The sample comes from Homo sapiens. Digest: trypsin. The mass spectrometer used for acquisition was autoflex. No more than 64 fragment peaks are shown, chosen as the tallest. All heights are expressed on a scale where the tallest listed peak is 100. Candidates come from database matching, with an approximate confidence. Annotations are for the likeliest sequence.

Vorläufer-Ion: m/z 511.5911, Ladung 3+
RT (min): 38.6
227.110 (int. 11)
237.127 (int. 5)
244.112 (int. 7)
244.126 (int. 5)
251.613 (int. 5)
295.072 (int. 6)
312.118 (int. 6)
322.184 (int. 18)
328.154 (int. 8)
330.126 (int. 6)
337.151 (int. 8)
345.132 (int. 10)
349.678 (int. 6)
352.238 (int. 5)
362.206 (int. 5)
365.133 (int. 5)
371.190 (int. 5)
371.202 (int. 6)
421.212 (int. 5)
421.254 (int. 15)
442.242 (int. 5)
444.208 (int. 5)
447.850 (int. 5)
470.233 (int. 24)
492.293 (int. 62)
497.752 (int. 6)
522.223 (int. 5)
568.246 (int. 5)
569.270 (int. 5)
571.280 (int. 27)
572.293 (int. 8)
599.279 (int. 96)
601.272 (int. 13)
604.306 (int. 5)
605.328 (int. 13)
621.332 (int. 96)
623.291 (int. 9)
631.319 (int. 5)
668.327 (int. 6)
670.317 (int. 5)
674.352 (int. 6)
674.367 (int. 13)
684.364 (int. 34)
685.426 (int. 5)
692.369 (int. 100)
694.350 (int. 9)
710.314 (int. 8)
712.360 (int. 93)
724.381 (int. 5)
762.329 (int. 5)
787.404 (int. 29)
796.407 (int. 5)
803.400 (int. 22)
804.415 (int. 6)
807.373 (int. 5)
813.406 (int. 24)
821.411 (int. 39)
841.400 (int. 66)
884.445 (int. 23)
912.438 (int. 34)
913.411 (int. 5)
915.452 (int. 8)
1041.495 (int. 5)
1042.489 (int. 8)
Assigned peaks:
322.18	y_2 +FR
421.25	y_3 +V
492.29	y_4 +A
621.33	y_5 +E
692.37	y_6 +A
821.41	y_7 +E
470.23	b_4
599.28	b_5 +E
712.36	b_6 +L
841.40	b_7 +E
912.44	b_8 +A
604.31	y_5-NH3
803.40	y_7-H2O
227.11	b_2-NH3
694.35	b_6-H2O
442.24	a_4
571.28	a_5
684.36	a_6
813.41	a_7
884.45	a_8
312.12	internal EAE-H2O
330.13	internal EAE
371.19	internal AEAV
First choice: SRPEELEAEAVFR 99%
Modifications: none; Elemental formula: C66H105N19O23; Intensity explained: 74%; Cleavages seen: 8 of 12; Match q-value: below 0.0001; Measured neutral mass: 1531.751 Da; Cleavage: one end was not made by the enzyme; Residues whose order the peaks leave open: S1-E4, F12-R13